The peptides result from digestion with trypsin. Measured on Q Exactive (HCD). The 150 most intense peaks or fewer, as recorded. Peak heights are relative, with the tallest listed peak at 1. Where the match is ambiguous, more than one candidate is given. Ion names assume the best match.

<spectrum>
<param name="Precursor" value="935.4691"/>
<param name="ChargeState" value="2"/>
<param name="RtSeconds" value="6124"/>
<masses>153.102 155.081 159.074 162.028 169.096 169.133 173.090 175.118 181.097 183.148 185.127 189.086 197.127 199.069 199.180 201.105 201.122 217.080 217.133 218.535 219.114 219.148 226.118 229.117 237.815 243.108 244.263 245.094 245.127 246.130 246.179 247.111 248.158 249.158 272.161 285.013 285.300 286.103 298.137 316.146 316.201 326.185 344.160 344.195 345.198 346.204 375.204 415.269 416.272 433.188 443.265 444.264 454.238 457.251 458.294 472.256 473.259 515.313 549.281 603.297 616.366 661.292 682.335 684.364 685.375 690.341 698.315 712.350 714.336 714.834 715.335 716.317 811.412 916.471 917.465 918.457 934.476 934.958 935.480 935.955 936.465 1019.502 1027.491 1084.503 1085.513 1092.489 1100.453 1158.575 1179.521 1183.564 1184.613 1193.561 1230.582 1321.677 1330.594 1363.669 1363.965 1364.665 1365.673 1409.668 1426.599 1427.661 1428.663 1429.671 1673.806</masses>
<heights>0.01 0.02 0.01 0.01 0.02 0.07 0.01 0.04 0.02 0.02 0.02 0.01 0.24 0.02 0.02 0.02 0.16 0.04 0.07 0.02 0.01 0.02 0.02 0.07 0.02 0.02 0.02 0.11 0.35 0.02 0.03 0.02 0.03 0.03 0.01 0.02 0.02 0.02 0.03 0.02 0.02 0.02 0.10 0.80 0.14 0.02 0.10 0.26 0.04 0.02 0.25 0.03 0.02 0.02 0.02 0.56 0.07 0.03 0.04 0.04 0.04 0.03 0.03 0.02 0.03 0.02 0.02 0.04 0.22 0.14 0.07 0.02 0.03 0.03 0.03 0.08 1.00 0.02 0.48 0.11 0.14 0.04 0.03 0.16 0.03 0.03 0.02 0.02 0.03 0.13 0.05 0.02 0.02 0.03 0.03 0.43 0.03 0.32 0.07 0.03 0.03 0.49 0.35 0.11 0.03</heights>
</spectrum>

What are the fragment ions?
246.179 is y2 +VK; 549.281 is y5 +SSE; 712.350 is y6 +Y; 811.412 is y7 +V; 1027.491 is y9 +SE; 1084.503 is y10 +G; 1183.564 is y11 +V; 1330.594 is y12 +M(+15.99); 1427.661 is y13 +P; 714.336 is y13^2; 1673.806 is y15 +FV; 197.127 is b2 +VP; 344.195 is b3 +F; 443.265 is b4 +V; 1158.575 is b11; 1363.669 is y13-CH4SO; 1409.668 is y13-H2O; 682.335 is y13-CH4SO^2; 326.185 is b3-H2O; 169.133 is a2; 316.201 is a3; 415.269 is a4; 189.086 is int. SE-CO; 199.069 is int. SE-H2O; 201.122 is int. EV-CO; 217.080 is int. SE; 217.133 is int. PF-CO; 219.114 is int. M(+15.99)V-CO; 229.117 is int. EV; 245.094 is int. PM(+15.99); 245.127 is int. PF; 247.111 is int. M(+15.99)V; 298.137 is int. SEV-H2O; 316.146 is int. SEV; 344.160 is int. VPM(+15.99); 246.130 is int. PF 13C; 345.198 is b3 13C; 346.204 is b3 13C2; 416.272 is a4 13C; 714.834 is y13^2 13C; 715.335 is y13^2 13C2; 1085.513 is y10 13C; 1364.665 is y13-CH4SO 13C; 1365.673 is y13-CH4SO 13C2; 1428.663 is y13 13C; 1429.671 is y13 13C2

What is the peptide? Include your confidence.
VPFVPM(+15.99)VGSEVYSSEVK - high

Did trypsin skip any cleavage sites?
Missed sites: 0.

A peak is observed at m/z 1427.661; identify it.
m/z 1427.661 = y13; the last 13 residues (PMVGSEVYSSEVK), charge 1+.